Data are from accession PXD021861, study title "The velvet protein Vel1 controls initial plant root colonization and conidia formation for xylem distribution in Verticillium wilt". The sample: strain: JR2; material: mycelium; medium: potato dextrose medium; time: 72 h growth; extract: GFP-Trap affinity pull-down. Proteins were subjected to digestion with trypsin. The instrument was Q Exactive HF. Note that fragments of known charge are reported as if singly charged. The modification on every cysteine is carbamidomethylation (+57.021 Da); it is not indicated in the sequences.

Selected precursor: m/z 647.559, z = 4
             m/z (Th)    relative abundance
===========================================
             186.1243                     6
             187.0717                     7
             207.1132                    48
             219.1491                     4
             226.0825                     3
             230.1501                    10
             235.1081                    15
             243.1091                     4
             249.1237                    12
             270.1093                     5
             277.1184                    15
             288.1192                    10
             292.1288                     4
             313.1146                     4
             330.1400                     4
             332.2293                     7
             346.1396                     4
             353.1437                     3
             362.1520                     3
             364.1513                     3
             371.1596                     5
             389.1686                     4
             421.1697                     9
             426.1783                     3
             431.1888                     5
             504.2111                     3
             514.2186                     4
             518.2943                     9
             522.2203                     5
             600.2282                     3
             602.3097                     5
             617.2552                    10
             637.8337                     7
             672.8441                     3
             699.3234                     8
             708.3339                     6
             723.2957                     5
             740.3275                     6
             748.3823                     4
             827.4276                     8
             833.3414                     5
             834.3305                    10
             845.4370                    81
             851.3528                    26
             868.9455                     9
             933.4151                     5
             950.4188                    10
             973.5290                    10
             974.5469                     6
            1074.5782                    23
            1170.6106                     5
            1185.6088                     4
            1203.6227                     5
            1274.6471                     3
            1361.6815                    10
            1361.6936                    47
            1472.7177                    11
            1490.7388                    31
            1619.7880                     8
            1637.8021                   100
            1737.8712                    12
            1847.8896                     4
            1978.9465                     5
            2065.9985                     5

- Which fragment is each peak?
  y3 +GKK at 332.2293, y5 +GE at 518.2943, y7 +TE at 748.3823, y8 +P at 845.4370, y9 +K at 973.5290, y10 +T at 1074.5782, y11 +E at 1203.6227, y11++ at 602.3097, y12 +A at 1274.6471, y12++ at 637.8337, y13 +S at 1361.6936, y14 +E at 1490.7388, y15 +F at 1637.8021, y16++ +V at 868.9455, y19 +SNQ at 2065.9985, b2 +AY at 235.1081, b3 +G at 292.1288, b4 +E at 421.1697, b5 +T at 522.2203, b7 +SN at 723.2957, b8 +Q at 851.3528, b9 +V at 950.4188, y8-H2O at 827.4276, y11-H2O at 1185.6088, y14-H2O at 1472.7177, y15-H2O at 1619.7880, y17-NH3 at 1847.8896, b5-H2O at 504.2111, b8-H2O at 833.3414, b8-NH3 at 834.3305, a2 at 207.1132, internal GK at 186.1243, internal GE at 187.0717, internal TK at 230.1501, internal NQ at 243.1091, internal FE-CO at 249.1237, internal GET-H2O at 270.1093, internal FE at 277.1184, internal GET at 288.1192, internal SNQ at 330.1400, internal FES-H2O at 346.1396, internal FES at 364.1513, internal SAET at 389.1686, internal TSNQ at 431.1888, internal PTEGE at 514.2186

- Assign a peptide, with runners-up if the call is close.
  1. AYGETSNQVFESAETKPTEGEGKK - very strong

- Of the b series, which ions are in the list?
  b2, b3, b4, b5, b7, b8 and b9.

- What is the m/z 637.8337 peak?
  Identity of m/z 637.8337: y12++ - the last 12 residues (AETKPTEGEGKK), charge 2+.